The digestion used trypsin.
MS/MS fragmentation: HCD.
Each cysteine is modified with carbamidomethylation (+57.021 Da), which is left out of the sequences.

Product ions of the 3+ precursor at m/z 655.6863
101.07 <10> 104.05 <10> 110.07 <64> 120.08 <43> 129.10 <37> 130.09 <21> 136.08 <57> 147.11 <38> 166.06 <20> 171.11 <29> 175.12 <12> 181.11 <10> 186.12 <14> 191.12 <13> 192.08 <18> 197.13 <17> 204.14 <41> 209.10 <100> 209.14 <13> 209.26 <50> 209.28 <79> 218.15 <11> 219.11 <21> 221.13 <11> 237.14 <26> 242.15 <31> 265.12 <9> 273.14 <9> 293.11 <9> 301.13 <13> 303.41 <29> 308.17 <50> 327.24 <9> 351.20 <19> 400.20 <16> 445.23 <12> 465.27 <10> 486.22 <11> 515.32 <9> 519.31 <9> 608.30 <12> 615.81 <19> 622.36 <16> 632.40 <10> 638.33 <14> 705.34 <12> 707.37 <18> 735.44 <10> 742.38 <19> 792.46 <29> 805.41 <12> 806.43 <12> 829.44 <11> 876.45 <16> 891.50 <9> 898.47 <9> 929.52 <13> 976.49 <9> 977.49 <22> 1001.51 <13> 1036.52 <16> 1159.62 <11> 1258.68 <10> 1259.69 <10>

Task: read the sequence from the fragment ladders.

The neutral mass of the precursor (m/z 655.6863, 3+) is 1964.037 Da.

y series (read from the C-terminus; start 19.018, water plus a proton):
y1 147.11: +128.09 = K
y2 204.14: +57.03 = G
y3 351.20: +147.06 = F
y(n) 622.36: +271.16 = residues not identified by this step
y(n) 735.44: +113.08 = L/I
y(n) 792.46: +57.02 = G
y(n) 929.52: +137.06 = H
y(n) 1159.62: +230.10 = possibly E + T, or M + V (order not shown)
y(n) 1258.68: +99.06 = V
Subtracting the last y ion from MH+: 706.36 = residues not identified by this step

b ions: N-terminus first, starting mass one proton (1.007):
b2 209.10: +208.09 = possibly A + H (order not shown)
b3 308.17: +99.07 = V
b4 445.23: +137.06 = H
b5 608.30: +163.07 = Y
b6 707.37: +99.07 = V
b7 806.43: +99.06 = V
b9 1036.52: +230.09 = possibly E + T, or M + V (order not shown)

From these steps alone: <208.09>VHYVV<230.09>HGL<271.16>FGK. Any L could be I.

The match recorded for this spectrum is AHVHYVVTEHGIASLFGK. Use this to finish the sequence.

- AH: calculated 208.096, observed 208.09
- TE: calculated 230.090, observed 230.09
- ASL: calculated 271.153, observed 271.16
Peptide mass: 1964.027 Da (calculated).

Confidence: 99%
Peak identities: 110.07 immonium H | 120.08 immonium F | 129.10 y1-H2O | 130.09 y1-NH3 | 136.08 immonium Y | 147.11 y1 | 171.11 internal-GI | 181.11 a2 | 186.12 y2-H2O | 204.14 y2 | 209.10 b2 | 209.14 internal-HV-CO | 237.14 internal-HV | 242.15 internal-GIA | 273.14 internal-HY-CO | 301.13 internal-HY | 308.17 b3 | 351.20 y3 | 400.20 internal-VHY | 445.23 b4 | 465.27 y9^2+ | 608.30 b5 | 615.81 b11^2+ | 622.36 y6 | 707.37 b6 | 735.44 y7 | 742.38 b14-H2O^2+ | 792.46 y8 | 806.43 b7 | 829.44 y15^2+ | 929.52 y9 | 1036.52 b9 | 1159.62 y11 | 1258.68 y12 | 1259.69 y12 isotope